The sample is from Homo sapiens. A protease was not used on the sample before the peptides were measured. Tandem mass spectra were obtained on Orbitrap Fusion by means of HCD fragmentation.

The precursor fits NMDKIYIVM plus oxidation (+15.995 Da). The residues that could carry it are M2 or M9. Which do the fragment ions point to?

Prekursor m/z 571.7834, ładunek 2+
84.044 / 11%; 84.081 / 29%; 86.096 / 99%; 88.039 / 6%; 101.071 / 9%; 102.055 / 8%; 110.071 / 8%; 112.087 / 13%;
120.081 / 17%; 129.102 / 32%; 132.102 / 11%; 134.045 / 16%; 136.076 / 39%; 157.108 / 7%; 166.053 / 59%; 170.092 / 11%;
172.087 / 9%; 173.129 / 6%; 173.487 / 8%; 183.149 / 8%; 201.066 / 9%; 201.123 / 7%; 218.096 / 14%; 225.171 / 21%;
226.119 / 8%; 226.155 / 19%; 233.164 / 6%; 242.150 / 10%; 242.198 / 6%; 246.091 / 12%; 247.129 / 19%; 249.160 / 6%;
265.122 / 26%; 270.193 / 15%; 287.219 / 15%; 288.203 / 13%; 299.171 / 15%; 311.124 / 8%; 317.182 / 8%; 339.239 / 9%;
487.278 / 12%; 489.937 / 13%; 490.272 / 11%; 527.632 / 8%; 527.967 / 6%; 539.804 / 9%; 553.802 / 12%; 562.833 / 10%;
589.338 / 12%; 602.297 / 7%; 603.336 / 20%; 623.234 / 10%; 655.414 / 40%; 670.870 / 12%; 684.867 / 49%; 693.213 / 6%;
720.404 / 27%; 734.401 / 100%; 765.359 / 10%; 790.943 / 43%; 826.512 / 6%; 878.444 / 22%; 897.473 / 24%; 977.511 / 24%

ion(s): y(1) at 166.053, y(2) at 265.122 and b(8) at 977.511 | fits: M9 | does not fit: M2. Modification site M9, peptide NMDKIYIVM[+15.9949].

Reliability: 0.99
Explained peaks: 166.053 -> y(1), 265.122 -> y(2), 897.473 -> y(7), 246.091 -> b(2), 602.297 -> b(5), 765.359 -> b(6), 878.444 -> b(7), 977.511 -> b(8), 102.055 -> y(1)-CH4SO, 201.123 -> y(2)-CH4SO, 218.096 -> a(2), 84.081 -> imm K-NH3, 86.096 -> imm L/I, 88.039 -> imm D, 136.076 -> imm Y